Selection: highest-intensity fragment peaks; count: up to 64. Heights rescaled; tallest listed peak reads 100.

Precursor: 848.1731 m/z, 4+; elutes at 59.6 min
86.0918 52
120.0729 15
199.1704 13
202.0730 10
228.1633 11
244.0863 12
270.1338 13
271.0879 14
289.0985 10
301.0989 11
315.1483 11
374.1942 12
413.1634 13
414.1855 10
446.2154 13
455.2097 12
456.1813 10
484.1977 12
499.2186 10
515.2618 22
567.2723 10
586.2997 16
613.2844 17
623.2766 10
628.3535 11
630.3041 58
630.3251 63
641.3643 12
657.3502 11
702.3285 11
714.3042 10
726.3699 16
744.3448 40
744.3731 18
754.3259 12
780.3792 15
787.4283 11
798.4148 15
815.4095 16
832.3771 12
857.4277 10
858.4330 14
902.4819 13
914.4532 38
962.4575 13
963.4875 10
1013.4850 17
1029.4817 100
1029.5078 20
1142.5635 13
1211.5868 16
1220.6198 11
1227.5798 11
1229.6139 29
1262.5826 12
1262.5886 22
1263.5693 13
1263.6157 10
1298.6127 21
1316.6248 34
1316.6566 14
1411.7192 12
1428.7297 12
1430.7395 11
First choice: LLSNTQSAFDQGIALSSNIISAVN[Deamidated]SLNPSNNAK
Chance of being right: 55%
Lower-ranked matches: LLSNTQSAFDQGIALSSNIISAVNSLN[Deamidated]PSNNAK (20%); LLSNTQSAFDQGIALSSNIISAVNSLNPSNNAK selected as M+1 (5%)
What each peak is under the best match: 446.22: y4, 630.33: y6, 744.34: y7, 857.43: y8, 1229.61: y12, 1316.66: y13, 657.35: b6, 744.37: b7, 815.41: b8, 962.46: b9, 1262.59: b12, 515.26: y5-H2O, 613.28: y6-NH3, 1211.59: y12-H2O, 1298.61: y13-H2O, 1411.72: y14-H2O, 963.49: y19-H2O++, 726.37: b7-H2O, 798.41: b8-NH3, 1428.73: b14-H2O, 787.43: a8

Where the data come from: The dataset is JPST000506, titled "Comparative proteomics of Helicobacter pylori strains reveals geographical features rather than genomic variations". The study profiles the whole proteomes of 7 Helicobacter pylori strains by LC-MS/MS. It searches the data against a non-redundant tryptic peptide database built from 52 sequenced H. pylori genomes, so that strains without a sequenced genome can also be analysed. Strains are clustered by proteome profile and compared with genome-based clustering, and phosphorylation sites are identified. Conditions of this sample: organism: Helicobacter pylori. For digestion, trypsin was used.